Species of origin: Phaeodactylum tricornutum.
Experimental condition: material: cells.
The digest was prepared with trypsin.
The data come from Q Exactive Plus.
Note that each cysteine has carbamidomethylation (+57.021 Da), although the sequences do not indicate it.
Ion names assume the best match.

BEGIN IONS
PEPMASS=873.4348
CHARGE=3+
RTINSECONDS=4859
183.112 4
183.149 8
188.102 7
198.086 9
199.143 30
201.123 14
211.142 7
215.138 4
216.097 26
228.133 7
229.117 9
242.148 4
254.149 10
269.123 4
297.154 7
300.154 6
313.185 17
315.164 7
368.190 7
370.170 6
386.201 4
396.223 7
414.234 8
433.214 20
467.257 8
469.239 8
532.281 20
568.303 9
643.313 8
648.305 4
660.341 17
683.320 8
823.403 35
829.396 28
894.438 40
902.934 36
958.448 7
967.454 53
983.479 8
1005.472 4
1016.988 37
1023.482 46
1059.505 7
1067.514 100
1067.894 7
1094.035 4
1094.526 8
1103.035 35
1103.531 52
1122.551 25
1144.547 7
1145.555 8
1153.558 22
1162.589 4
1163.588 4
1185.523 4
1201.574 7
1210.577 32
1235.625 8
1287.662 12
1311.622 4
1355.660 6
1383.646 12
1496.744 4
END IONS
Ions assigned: {"y4": 433.214, "y5 +V": 532.281, "y6 +Q": 660.341, "y7 +Y": 823.403, "y8 +A": 894.438, "y9 +E": 1023.482, "y10 +V": 1122.551, "y11 +L": 1235.625, "y17++": 967.454, "y18++ +V": 1016.988, "y19++ +T": 1067.514, "y20++ +A": 1103.035, "y21++ +T": 1153.558, "y22++ +N": 1210.577, "b2 +VV": 199.143, "b3 +N": 313.185, "b4 +T": 414.234, "b9": 983.479, "b13": 1383.646, "b14 +L": 1496.744, "y6-NH3": 643.313, "y9-H2O": 1005.472, "y17-H2O++": 958.448, "y20-H2O++": 1094.035, "y20-NH3++": 1094.526, "y21-H2O++": 1144.547, "y22-H2O++": 1201.574, "b4-H2O": 396.223, "b5-H2O": 467.257, "b6-H2O": 568.303, "a13": 1355.660, "internal TV-H2O": 183.112, "internal NT-CO": 188.102, "internal NT-H2O": 198.086, "internal TV": 201.123, "internal NT": 216.097, "internal QV": 228.133, "internal VE": 229.117, "internal VNT-H2O": 297.154, "internal VEA": 300.154, "internal VNT": 315.164, "internal VNTA": 386.201, "y20++ M+1": 1103.531}
Possible identities:
1. VVNTATVEFPMTALVEAYQVGNSR plus a sodium ion in place of a proton (+21.982 Da), site not determined 0.90
From protein: Uncharacterized protein (PTTT1_LOCUS37578, A0A8J9SBM9)
Measured neutral mass: 2617.283 Da